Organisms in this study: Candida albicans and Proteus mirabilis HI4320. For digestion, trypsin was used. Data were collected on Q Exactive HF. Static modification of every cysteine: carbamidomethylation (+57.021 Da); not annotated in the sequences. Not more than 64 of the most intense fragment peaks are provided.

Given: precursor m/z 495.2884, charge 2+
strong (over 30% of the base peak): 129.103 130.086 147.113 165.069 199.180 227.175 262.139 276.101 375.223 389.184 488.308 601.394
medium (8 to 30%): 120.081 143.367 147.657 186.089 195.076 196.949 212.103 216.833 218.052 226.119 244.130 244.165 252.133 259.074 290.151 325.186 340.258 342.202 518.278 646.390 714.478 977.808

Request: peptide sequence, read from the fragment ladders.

At charge 2+, a precursor m/z of 495.2884 gives a neutral mass of 988.562 Da.

From the C-terminus, the y series, with water plus one proton (19.018) as its origin:
y1 147.113: +128.095 = K
y2 262.139: +115.026 = D
y3 375.223: +113.084 = L/I
y4 488.308: +113.085 = L/I
y5 601.394: +113.086 = L/I
y6 714.478: +113.084 = L/I
Remaining mass between the last y ion and MH+: 275.09 = tentatively M(+15.99) + Q, order unknown

b series (read from the N-terminus; start 1.007, a proton):
b2 276.101: +275.094 = tentatively M(+15.99) + Q, order unknown
b3 389.184: +113.083 = L/I

Result: [275.094 Da]LLLLDK, incomplete where a mass is shown. Leu and Ile weigh the same, so both are written L.

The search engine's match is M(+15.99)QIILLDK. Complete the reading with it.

M(+15.99)Q accounts for the 275.094 gap (calc. 275.094).
Its calculated mass is 988.563 Da, and the precursor gives 988.562.

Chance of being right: 99%
Assigned peaks:
m/z 129.103: y1-H2O
m/z 130.086: y1-NH3
m/z 147.113: y1
m/z 199.180: int II-CO
m/z 212.103: b2-CH4SO
m/z 227.175: int II
m/z 244.130: y2-H2O
m/z 259.074: b2-NH3
m/z 262.139: y2
m/z 276.101: b2
m/z 325.186: b3-CH4SO
m/z 340.258: int IIL
m/z 342.202: int LLD
m/z 375.223: y3
m/z 389.184: b3
m/z 488.308: y4
m/z 601.394: y5
m/z 714.478: y6